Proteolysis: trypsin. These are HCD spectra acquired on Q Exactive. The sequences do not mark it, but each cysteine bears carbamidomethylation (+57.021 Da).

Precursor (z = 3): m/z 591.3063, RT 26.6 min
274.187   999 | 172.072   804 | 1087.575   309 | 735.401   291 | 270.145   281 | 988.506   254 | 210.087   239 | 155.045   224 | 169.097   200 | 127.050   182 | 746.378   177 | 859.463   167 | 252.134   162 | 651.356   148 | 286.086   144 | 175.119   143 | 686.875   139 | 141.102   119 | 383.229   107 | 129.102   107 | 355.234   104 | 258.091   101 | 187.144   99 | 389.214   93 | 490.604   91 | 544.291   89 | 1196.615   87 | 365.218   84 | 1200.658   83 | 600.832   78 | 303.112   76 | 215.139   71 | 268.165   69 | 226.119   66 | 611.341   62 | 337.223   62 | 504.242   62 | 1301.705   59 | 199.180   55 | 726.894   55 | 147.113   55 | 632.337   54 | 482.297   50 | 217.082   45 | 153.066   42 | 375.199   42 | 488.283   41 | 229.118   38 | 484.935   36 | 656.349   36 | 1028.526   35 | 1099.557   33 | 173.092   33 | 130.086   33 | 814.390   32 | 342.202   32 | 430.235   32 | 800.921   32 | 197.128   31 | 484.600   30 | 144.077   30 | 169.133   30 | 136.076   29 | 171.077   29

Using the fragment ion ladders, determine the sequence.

Since the precursor at m/z 591.3063 has charge 3+, its neutral mass is 1770.897 Da.

The y series goes from the C-terminus, and its starting value is water plus a proton (19.018):
y1 175.119: +156.101 = R
y2 274.187: +99.068 = V
y3 389.214: +115.027 = D
y4 504.242: +115.028 = D
y5 632.337: +128.095 = K
y6 746.378: +114.041 = N
y7 859.463: +113.085 = L/I
y8 988.506: +129.043 = E
y9 1087.575: +99.069 = V
y10 1200.658: +113.083 = L/I
y11 1301.705: +101.047 = T
From: last y ion; to: whole peptide (MH+); difference: 470.20 = an unassigned stretch

b ladder, read from the N-terminal end, beginning with a proton (1.007):
b2 172.072: +171.065 = possibly G + N (order not shown)
b3 303.112: +131.040 = M

Joining the ladders at b 303.112 and y 1301.705: 168.09 = possibly A + P (order not shown)

What the steps support is {171.065}M{168.09}TLVELNKDDVR; they leave the rest open. Mass does not tell L from I, so L stands for either.

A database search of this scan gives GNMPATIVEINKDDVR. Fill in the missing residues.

GN weighs 171.064, for the gap of 171.065.
PA weighs 168.090, for the gap of 168.09.
The peptide's calculated mass is 1770.893 Da.

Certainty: very high, 99%
Annotation: y2 (274.187); b2 (172.072); y9 (1087.575); y13^2 (735.401); int PAT (270.145); y8 (988.506); b2-NH3 (155.045); int PA (169.097); y6 (746.378); y7 (859.463); int PAT-H2O (252.134); y11^2 (651.356); b3-NH3 (286.086); y1 (175.119); y12^2 (686.875); int PA-CO (141.102); int PATI (383.229); int TI-CO (187.144); y3 (389.214); y13^3 (490.604); y9^2 (544.291); y10 (1200.658); y10^2 (600.832); b3 (303.112); int TI (215.139); int PATIVE (611.341); y4 (504.242); y11 (1301.705); y13-NH3^2 (726.894); y5 (632.337); int PATIV (482.297); int VE (229.118); int AT (173.092); int IVE (342.202); y7^2 (430.235); y14^2 (800.921); int TI-H2O (197.128); a2 (144.077)